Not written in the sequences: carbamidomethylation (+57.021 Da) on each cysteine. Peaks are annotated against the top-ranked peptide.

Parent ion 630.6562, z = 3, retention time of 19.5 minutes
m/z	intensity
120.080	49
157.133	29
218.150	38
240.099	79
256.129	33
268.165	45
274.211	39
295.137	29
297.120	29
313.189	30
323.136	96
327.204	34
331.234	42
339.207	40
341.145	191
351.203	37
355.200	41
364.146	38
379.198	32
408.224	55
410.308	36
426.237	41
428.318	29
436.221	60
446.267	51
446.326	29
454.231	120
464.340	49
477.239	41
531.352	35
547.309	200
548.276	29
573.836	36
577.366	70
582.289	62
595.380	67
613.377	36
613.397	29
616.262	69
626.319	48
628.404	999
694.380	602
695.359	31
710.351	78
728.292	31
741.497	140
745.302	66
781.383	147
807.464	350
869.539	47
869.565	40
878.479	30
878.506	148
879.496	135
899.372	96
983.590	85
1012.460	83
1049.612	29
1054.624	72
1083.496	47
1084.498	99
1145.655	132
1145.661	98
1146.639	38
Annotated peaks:
y2 +AK: 218.150
y3 +L: 331.234
y4 +D: 446.267
y5 +T: 547.309
y6 +F: 694.380
y7 +L: 807.464
y8 +A: 878.506
y11 +PGL: 1145.655
b6: 616.262
b7 +E: 745.302
b9 +PG: 899.372
b10 +L: 1012.460
b11 +A: 1083.496
int(PGL): 268.165
int(NIEP): 454.231
int(LFTD): 477.239
F immonium: 120.080
Ranking:
1. GDESNIEPGLALFTDLAK: very high
Modified residues: none
Chemical formula: C83H132N20O30
Calculated monoisotopic mass: 1888.9418 Da
Precursor error: +2.6 ppm
Matched intensity: 38%
Cleavages seen: 10 of 17
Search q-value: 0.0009
Precursor neutral mass: 1888.947 Da

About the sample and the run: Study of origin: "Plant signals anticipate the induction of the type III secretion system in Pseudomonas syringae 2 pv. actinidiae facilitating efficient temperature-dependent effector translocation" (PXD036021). Source species: Pseudomonas syringae. Peptides were generated by digestion with trypsin. Run on TripleTOF 5600.